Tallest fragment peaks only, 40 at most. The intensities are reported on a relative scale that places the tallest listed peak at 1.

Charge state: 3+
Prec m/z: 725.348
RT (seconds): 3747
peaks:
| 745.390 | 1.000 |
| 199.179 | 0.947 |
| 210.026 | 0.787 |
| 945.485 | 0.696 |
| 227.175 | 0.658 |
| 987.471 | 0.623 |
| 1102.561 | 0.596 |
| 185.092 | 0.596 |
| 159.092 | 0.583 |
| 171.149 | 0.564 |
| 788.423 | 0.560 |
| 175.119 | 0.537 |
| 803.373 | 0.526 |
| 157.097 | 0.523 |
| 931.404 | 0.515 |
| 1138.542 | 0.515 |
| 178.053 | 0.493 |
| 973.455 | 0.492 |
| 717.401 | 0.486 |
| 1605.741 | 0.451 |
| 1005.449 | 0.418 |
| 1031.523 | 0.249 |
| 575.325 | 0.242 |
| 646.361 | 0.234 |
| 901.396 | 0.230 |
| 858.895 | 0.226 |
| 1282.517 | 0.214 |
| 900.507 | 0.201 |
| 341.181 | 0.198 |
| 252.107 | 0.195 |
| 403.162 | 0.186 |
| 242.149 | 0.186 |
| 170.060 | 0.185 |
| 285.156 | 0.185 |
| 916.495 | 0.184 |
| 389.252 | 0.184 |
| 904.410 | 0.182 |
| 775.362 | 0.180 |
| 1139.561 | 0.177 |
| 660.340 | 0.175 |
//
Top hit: SPVGVQ(deam)PILN(deam)EHTFC(cam)AGMSK (low, 40%); alternatively SPVGVQPILN(deam)EHTFC(cam)AGMSK picked at isotope +1 (very low, 35%)
Observed mass: 2173.022 Da
Matched peaks (top candidate): a2 at 157.097; b2 at 185.092; b4 at 341.181; y14++ at 803.373; y15-H2O++ at 858.895; y8 at 901.396; b19-H2O++ at 1005.449; y11 at 1282.517; y14 at 1605.741

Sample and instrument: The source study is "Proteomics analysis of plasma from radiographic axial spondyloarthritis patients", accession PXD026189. The sample is from Homo sapiens. The proteins underwent trypsin digestion. What were the spectra measured on? Q Exactive HF.